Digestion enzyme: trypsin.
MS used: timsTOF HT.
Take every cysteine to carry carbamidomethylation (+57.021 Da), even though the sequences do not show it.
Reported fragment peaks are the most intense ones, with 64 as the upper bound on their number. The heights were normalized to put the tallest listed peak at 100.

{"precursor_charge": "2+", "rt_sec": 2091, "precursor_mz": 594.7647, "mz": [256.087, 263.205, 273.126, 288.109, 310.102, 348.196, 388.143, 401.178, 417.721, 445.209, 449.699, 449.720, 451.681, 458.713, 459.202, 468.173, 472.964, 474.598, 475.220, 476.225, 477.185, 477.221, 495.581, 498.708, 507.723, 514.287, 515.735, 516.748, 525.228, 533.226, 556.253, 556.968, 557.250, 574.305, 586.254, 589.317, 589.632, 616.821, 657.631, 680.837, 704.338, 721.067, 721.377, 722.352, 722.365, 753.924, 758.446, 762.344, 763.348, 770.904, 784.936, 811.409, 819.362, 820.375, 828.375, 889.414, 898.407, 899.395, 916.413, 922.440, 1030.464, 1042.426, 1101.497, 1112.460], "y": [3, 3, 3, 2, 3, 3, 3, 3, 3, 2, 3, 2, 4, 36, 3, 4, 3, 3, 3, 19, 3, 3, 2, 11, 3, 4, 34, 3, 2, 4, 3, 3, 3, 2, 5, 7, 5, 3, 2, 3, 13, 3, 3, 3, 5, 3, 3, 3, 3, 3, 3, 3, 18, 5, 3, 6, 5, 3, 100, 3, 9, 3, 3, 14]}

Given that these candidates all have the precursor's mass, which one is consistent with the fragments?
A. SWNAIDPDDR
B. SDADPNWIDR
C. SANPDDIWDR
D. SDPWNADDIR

C, namely SANPDDIWDR.

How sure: 0.99
Assignments: 401.178 (y6-H2O^2), 449.699 (y7-H2O^2), 458.713 (y7^2), 459.202 (y3-NH3), 468.173 (b5-NH3), 476.225 (y3), 515.735 (y8^2), 586.254 (precursor-NH3^2), 589.317 (y4), 704.338 (y5), 819.362 (y6), 898.407 (y7-H2O), 899.395 (b8), 916.413 (y7), 1030.464 (y8), 1101.497 (y9)